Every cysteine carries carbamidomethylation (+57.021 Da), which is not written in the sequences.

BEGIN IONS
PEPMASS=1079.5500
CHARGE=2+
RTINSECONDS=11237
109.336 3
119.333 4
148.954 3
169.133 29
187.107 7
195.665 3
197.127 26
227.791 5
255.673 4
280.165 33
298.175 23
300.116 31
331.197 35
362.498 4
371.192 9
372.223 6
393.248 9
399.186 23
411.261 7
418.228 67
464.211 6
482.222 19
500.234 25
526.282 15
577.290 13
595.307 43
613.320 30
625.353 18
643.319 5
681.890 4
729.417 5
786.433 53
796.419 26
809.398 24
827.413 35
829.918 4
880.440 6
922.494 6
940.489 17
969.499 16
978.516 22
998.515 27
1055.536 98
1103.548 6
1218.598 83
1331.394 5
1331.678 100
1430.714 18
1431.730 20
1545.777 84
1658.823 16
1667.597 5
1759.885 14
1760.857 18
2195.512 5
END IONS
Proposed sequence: SDPVTLN(deam)VLYGPDGPTISPSK, 0.99
Molecular formula: C96H152N22O34 | Share of listed intensity explained: 81% | Cleavages seen: 13 of 20 | Precursor neutral mass: 2157.085 Da
Marked peaks: 169.133 int PV-CO, 197.127 int PV, 280.165 int PVT-H2O, 298.175 int PVT, 300.116 b3+, 331.197 y3+, 371.192 a4+, 399.186 b4+, 411.261 int PVTL, 418.228 y4+, 482.222 b5-H2O+, 500.234 b5+, 526.282 int PVTLN(deam), 595.307 b6-H2O+, 613.320 b6+, 625.353 int PVTLN(deam)V, 729.417 y7+, 786.433 y8+, 809.398 b8-H2O+, 827.413 b8+, 922.494 b9-H2O+, 940.489 b9+, 978.516 y19++, 998.515 y10+, 1055.536 y11+, 1103.548 b10+, 1218.598 y12+, 1331.678 y13+, 1545.777 y15+

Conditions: Sample from Homo sapiens. Fragmentation was done with HCD.